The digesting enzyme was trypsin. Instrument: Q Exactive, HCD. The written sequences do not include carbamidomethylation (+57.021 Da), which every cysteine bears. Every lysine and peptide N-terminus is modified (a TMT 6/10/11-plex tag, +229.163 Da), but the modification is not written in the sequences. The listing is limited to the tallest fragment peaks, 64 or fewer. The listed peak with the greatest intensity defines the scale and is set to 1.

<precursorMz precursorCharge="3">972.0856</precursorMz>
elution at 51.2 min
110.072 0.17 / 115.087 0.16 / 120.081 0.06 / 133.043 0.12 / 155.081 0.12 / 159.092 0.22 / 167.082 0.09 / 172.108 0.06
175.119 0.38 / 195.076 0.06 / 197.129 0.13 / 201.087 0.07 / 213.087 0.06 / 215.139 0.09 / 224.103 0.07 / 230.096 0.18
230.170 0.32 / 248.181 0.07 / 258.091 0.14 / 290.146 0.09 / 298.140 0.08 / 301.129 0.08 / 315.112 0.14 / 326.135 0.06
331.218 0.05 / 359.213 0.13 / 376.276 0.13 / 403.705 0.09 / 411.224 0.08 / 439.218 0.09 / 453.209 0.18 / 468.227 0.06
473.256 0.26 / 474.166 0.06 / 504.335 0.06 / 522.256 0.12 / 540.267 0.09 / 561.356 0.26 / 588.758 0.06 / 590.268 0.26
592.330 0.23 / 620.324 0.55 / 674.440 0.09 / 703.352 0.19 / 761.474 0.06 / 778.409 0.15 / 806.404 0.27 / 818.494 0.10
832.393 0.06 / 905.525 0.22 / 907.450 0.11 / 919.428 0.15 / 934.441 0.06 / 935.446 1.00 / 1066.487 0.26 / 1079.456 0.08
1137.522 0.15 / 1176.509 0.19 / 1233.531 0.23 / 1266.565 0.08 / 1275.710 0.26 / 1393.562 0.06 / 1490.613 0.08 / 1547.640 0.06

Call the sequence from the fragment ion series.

Since the precursor at m/z 972.0856 has charge 3+, its neutral mass is 2913.235 Da.

y series | from C-terminus | start H2O + H+ (19.018):
y1 175.119: +156.101 = R
y2 290.146: +115.027 = D
y3 453.209: +163.063 = Y
y4 590.268: +137.059 = H
y5 703.352: +113.084 = L/I
y6 832.393: +129.041 = E
y7 919.428: +87.035 = S
y8 1079.456: +160.028 = C(+57.02)
y9 1176.509: +97.053 = P
y10 1233.531: +57.022 = G
y11 1393.562: +160.031 = C(+57.02)
y12 1490.613: +97.051 = P
y13 1547.640: +57.027 = G
MH+ minus the last y ion: 1366.60 = an unassigned stretch

The b series is read from the N-terminus and starts from a proton (1.007):
b1 359.213: +358.206 = E with the terminal +229.16
b2 473.256: +114.043 = N
b3 620.324: +147.068 = F
b4 806.404: +186.080 = W
b5 935.446: +129.042 = E
b6 1066.487: +131.041 = M
b7 1137.522: +71.035 = A
b8 1266.565: +129.043 = E

The complement of y 1547.640 lies 101.04 from b 1266.565: T

This spectrum was matched to ENFWEMAETGPCGPCSEIHYDR, which has a computed mass of 2913.236 Da. Caveat: nothing in these steps tells L from I.

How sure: near certain
Peak assignments: 110.072: imm H, 120.081: imm F, 133.043: imm C(cam), 155.081: int. GP, 159.092: imm W, 175.119: y1, 201.087: int. AE, 230.096: int. PC-28, 230.170: intact tag, 258.091: int. PC, 290.146: y2, 301.129: int. HY, 315.112: int. GPC, 331.218: a1, 359.213: b1, 453.209: y3, 473.256: b2, 474.166: int. PCSE, 588.758: y9(2+), 590.268: y4, 592.330: a3, 620.324: b3, 703.352: y5, 778.409: a4, 806.404: b4, 832.393: y6, 907.450: a5, 919.428: y7, 935.446: b5, 1066.487: b6, 1079.456: y8, 1137.522: b7, 1176.509: y9, 1233.531: y10, 1266.565: b8, 1393.562: y11, 1490.613: y12, 1547.640: y13